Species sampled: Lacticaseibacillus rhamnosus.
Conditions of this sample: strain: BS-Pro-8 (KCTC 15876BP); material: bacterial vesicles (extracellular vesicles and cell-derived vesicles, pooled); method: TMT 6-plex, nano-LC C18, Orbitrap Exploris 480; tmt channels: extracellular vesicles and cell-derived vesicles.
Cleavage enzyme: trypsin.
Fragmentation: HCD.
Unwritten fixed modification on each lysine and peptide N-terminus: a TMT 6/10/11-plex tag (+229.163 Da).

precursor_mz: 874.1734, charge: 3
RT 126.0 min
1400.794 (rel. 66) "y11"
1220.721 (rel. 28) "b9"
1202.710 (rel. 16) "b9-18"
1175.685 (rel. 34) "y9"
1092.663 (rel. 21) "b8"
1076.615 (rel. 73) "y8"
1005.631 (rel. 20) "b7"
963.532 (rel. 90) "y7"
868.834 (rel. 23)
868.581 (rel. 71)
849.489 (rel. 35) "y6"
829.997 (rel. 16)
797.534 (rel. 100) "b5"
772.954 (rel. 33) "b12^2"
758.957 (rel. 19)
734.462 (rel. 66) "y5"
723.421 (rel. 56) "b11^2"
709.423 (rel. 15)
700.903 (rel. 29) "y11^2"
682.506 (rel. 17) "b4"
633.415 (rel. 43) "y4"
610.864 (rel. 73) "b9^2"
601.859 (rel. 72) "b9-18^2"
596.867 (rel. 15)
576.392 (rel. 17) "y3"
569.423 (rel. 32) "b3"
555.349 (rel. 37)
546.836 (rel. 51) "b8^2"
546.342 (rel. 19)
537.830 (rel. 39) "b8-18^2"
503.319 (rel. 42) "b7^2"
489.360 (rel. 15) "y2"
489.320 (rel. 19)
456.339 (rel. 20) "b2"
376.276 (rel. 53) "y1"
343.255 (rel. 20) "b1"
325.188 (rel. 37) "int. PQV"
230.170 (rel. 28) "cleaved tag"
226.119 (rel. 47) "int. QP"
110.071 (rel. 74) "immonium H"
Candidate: LLIIDAHSQPQVINDTGSIK (confidence 99%)
Theoretical neutral mass: 2619.5001 Da; Share of listed intensity explained: 85%; Backbone bonds with an ion: 17 of 19; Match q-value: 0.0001; Measured neutral mass: 2619.498 Da; Residues whose order the peaks leave open: A6-H7, P10-Q11